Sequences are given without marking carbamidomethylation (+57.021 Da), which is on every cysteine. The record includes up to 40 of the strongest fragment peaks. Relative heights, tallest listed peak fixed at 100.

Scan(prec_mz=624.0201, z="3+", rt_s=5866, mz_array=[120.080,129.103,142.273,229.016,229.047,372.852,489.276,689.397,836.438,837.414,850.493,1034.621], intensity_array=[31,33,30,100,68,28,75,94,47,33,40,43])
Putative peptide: KPIPLVSDLAM(+15.99)SLVQSR
Estimated probability: 0.90
Other candidates: none close
Modified residues: oxidation on M11 | Calculated mass: 1869.0394 Da | Precursor mass error: -0.5 ppm | Protein: Protein unc-13 homolog A (UNC13A, Q9UPW8) | Position in protein: 498-514
Identified fragments:
y4 489.276
y6 689.397
y7 836.438
b8 850.493
b10 1034.621

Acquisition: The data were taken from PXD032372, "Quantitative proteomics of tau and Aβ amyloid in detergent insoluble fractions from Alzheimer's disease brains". Material from Homo sapiens was analysed. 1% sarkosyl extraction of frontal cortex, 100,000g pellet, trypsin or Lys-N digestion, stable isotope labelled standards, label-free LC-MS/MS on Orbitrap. Experimental condition: material: frontal cortex; clinical group: Alzheimer's disease. Enzymatic digestion was performed using trypsin. Setup: Orbitrap Eclipse, HCD.